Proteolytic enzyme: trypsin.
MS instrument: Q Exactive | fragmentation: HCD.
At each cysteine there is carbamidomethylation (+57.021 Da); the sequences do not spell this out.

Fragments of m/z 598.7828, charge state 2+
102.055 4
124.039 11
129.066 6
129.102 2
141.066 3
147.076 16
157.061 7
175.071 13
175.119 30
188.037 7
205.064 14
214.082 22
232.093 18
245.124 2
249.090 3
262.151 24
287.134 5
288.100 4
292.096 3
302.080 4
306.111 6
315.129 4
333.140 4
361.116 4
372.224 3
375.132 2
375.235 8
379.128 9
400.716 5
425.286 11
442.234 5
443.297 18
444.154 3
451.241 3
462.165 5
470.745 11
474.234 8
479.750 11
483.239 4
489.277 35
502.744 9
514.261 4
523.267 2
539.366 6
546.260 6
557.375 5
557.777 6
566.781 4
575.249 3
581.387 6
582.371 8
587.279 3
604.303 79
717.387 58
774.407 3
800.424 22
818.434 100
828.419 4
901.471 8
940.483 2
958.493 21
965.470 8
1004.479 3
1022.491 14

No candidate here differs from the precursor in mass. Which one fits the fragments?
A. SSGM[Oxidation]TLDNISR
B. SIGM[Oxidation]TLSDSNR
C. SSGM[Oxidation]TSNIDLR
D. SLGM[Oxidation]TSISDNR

Pick A, SSGM[Oxidation]TLDNISR. The number of matched b and y ions is 13 for A, 1 for B, 9 for C and 2 for D.

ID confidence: firm
Annotated peaks: 147.08 a2, 157.06 b2-H2O, 175.07 b2, 175.12 y1, 205.06 GM[Oxidation] internal, 214.08 b3-H2O, 232.09 b3, 245.12 y2-NH3, 249.09 M[Oxidation]T internal, 262.15 y2, 288.10 GM[Oxidation]T-H2O internal, 292.10 SGM[Oxidation] internal, 306.11 GM[Oxidation]T internal, 315.13 b4-CH4SO, 361.12 b4-H2O, 375.24 y3, 379.13 b4, 400.72 y7-H2O²⁺, 451.24 y8-CH4SO²⁺, 462.17 b5-H2O, 474.23 y8-H2O²⁺, 483.24 y8²⁺, 489.28 y4, 502.74 y9-H2O²⁺, 546.26 y10-H2O²⁺, 566.78 parent-CH4SO²⁺, 575.25 b6-H2O, 587.28 y5-NH3, 604.30 y5, 717.39 y6, 800.42 y7-H2O, 818.43 y7, 901.47 y8-CH4SO, 958.49 y9-CH4SO, 965.47 y8, 1004.48 y9-H2O, 1022.49 y9